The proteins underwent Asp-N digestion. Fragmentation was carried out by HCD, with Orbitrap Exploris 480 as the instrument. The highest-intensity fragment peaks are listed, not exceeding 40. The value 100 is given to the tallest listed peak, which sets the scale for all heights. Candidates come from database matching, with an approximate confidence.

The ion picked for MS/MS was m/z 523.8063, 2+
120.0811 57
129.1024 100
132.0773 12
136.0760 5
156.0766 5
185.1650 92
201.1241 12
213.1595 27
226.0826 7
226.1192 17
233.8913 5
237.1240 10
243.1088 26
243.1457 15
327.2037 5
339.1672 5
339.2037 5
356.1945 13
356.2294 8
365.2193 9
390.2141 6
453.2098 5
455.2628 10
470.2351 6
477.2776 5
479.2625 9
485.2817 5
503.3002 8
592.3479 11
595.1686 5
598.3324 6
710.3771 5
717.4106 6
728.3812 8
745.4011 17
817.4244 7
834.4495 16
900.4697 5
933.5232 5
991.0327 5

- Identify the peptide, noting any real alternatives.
  LVNQLNKFA, near certain, 99%

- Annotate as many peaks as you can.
  - y2, 237.1240
- y3, 365.2193
- y4, 479.2625
- y5, 592.3479
- y7, 834.4495
- y8, 933.5232
- b2, 213.1595
- b3, 327.2037
- b4, 455.2628
- y7-17, 817.4244
- a2, 185.1650
- internal NQ, 243.1088
- internal NK, 243.1457
- internal NQL, 356.1945
- internal LNK, 356.2294
- internal NKF, 390.2141
- internal NQLN, 470.2351
- internal LNKF, 503.3002
- imm F, 120.0811

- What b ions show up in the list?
  b2, b3 and b4.

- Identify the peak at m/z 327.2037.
  It is b3 at m/z 327.2037: the first 3 residues (LVN), charge 1+.

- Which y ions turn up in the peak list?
  y2, y3, y4, y5, y7 and y8.